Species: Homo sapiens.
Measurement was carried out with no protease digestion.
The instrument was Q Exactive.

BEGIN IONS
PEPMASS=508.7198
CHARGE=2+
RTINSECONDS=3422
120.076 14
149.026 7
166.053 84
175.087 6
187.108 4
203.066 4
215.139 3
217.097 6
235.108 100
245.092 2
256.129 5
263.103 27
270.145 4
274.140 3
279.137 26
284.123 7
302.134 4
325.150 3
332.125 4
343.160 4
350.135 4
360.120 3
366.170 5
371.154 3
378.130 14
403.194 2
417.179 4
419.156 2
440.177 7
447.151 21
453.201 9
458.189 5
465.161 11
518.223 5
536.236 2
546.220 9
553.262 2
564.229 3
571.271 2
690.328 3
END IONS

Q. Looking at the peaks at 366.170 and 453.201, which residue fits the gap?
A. The spacing of 87.031 matches serine (S), whose residue mass is 87.032.

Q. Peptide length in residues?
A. Residues: 9.

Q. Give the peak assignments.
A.
- y1+, 166.053
- int. SV, 187.108
- int. DS, 203.066
- y2-CH4SO+, 215.139
- a2+, 235.108
- b2-H2O+, 245.092
- int. SVS-H2O, 256.129
- b2+, 263.103
- int. SVS, 274.140
- y2+, 279.137
- int. DSV-H2O, 284.123
- int. DSV, 302.134
- a3+, 350.135
- b3-H2O+, 360.120
- y3+, 366.170
- b3+, 378.130
- b4-H2O+, 447.151
- y4+, 453.201
- b4+, 465.161
- a5+, 536.236
- b5-H2O+, 546.220
- b5+, 564.229
- y7-CH4SO+, 690.328

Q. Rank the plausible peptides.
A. DFDSVSSIM[Oxidation] (prob. 99%)

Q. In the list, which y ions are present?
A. y1, y2, y3 and y4.